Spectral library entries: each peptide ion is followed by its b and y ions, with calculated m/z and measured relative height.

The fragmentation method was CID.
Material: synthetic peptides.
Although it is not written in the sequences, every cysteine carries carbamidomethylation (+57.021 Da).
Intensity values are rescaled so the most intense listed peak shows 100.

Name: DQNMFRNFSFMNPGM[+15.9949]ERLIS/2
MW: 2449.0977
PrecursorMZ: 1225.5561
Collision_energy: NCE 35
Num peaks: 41
358.136 1 b(3)
488.319 6 y(4)
489.176 2 b(4)
582.281 1 y(10)^2
617.362 3 y(5)
636.245 1 b(5)
644.282 2 b(10)^2
699.331 2 y(12)^2
709.803 2 b(11)^2
764.397 2 y(6)
792.346 7 b(6)
815.350 2 b(13)^2
821.419 3 y(7)
843.861 2 b(14)^2
906.389 4 b(7)
917.379 2 b(15)^2
918.471 5 y(8)
981.472 2 y(16)^2
981.900 2 b(16)^2
1032.514 3 y(9)
1046.992 7 y(17)^2
1053.457 5 b(8)
1059.951 9 b(17)^2
1104.013 3 y(18)^2
1116.493 8 b(18)^2
1163.555 19 y(10)
1168.043 100 y(19)^2
1173.035 57 b(19)^2
1287.557 3 b(10)
1310.623 3 y(11)
1397.655 3 y(12)
1418.598 2 b(11)
1532.641 9 b(12)
1544.724 2 y(13)
1629.694 1 b(13)
1658.766 3 y(14)
1686.715 1 b(14)
1814.868 1 y(15)
1833.751 1 b(15)
1961.936 1 y(16)
1962.793 4 b(16)

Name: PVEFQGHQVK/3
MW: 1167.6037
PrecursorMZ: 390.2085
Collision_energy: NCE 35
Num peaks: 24
123.594 1 y(2)^2
147.113 7 y(1)
197.128 20 b(2)
246.181 5 y(2)
256.153 7 y(4)^2
284.664 6 y(5)^2
326.171 8 b(3)
348.693 4 y(6)^2
374.240 9 y(3)
398.193 1 b(7)^2
422.227 24 y(7)^2
462.222 41 b(8)^2
473.239 6 b(4)
486.749 94 y(8)^2
511.299 18 y(4)
511.756 18 b(9)^2
536.283 100 y(9)^2
568.320 31 y(5)
601.298 2 b(5)
658.320 1 b(6)
696.379 3 y(6)
795.378 1 b(7)
843.447 3 y(7)
923.437 1 b(8)

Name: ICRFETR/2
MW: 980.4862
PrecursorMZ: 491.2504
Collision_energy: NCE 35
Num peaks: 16
175.119 7 y(1)
274.122 2 b(2)
276.167 89 y(2)
289.149 1 b(4)^2
353.671 1 b(5)^2
354.693 5 y(5)^2
404.195 1 b(6)^2
405.209 3 y(3)
430.223 5 b(3)
434.708 5 y(6)^2
552.278 8 y(4)
577.292 4 b(4)
706.334 100 b(5)
708.379 2 y(5)
807.382 8 b(6)
868.409 1 y(6)

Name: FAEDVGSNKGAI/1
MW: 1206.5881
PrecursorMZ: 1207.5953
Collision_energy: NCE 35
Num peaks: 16
388.255 4 y(4)
463.182 2 b(4)
502.298 7 y(5)
562.251 7 b(5)
589.330 6 y(6)
619.272 4 b(6)
646.352 23 y(7)
706.304 5 b(7)
745.420 39 y(8)
820.347 13 b(8)
860.447 17 y(9)
948.442 20 b(9)
989.490 12 y(10)
1005.464 37 b(10)
1060.527 3 y(11)
1076.501 100 b(11)